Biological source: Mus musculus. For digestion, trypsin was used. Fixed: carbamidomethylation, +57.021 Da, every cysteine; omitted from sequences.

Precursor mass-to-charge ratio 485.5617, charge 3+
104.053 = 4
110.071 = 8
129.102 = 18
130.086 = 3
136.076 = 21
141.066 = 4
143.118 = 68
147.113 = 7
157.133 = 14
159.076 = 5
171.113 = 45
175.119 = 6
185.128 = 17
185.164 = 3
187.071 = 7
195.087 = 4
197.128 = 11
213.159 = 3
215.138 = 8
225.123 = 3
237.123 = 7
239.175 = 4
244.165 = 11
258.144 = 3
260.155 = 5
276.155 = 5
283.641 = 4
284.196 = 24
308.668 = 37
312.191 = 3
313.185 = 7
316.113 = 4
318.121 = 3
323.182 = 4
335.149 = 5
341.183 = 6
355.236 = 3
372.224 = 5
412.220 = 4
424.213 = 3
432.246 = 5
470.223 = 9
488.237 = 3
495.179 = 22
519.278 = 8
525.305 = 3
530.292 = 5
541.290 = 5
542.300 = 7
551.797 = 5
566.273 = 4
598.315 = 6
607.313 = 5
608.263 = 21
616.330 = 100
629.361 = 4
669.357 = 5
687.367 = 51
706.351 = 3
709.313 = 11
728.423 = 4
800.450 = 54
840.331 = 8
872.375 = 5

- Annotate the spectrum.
  175.119 y1
335.149 y2
495.179 y3
608.263 y4
709.313 y5
872.375 y6
323.182 b3
424.213 b7++
318.121 y2-NH3
566.273 b5-NH3
283.641 b5-NH3++
104.053 Imm-M
110.071 Imm-H
136.076 Imm-Y

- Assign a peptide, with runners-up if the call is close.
  KGHLM[+15.9949]YTLCCR
Est. probability: 99%
Runners-up: none in contention
Likely also present: AVIAPSGVEK, 2+, precursor 485.78. Ions: y1 147.113, b2 171.113, y2 276.155, b3 284.196, b4 355.236, y4 432.246, y5 519.278, y6 616.330, y7 687.367, y8 800.450